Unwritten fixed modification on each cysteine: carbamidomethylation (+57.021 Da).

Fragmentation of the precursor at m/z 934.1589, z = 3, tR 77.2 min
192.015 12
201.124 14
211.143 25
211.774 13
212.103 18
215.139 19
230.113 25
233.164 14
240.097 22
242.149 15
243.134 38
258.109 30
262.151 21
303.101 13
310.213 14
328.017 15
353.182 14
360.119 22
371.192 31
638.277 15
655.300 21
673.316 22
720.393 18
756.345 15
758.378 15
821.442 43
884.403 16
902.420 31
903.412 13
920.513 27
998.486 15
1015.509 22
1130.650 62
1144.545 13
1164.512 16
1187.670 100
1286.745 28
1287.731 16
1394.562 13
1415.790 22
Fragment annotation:
- 720.393: y6
- 821.442: y7
- 920.513: y8
- 1130.650: y10
- 1187.670: y11
- 1286.745: y12
- 1415.790: y13
- 230.113: b2
- 673.316: b6
- 902.420: b8
- 1015.509: b9
- 1144.545: b10
- 212.103: b2-H2O
- 655.300: b6-H2O
- 756.345: b7-H2O
- 884.403: b8-H2O
- 998.486: b9-NH3
- 201.124: internal-VT
- 211.143: internal-PL
- 215.139: internal-IE-CO
- 240.097: internal-QE-H2O
- 242.149: internal-QI
- 243.134: internal-IE
- 258.109: internal-QE
- 310.213: internal-PLV
- 353.182: internal-QIE-H2O
- 371.192: internal-QIE
Likeliest peptide: QTQESVTQIEQIEVGPLVTSMEILK (99%)
Molecular formula: C121H206N30O43S
Intensity explained: 78%
Backbone bonds with an ion: 12 of 24
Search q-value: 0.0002
Protein: Versican core protein (VCAN, P13611)
Protein positions: 482-506
Taxon: Homo sapiens
Measured neutral mass: 2799.455 Da

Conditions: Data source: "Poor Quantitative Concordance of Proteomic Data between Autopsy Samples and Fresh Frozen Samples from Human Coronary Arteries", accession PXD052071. In terms of species, the sample is from Homo sapiens. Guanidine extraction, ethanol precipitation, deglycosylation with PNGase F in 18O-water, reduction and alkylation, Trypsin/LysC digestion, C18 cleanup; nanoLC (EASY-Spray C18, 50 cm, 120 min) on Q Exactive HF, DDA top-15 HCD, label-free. Recorded for this sample: material: left anterior descending coronary artery, proximal segment. Proteolysis: trypsin. Spectra were recorded on Q Exactive HF using HCD fragmentation.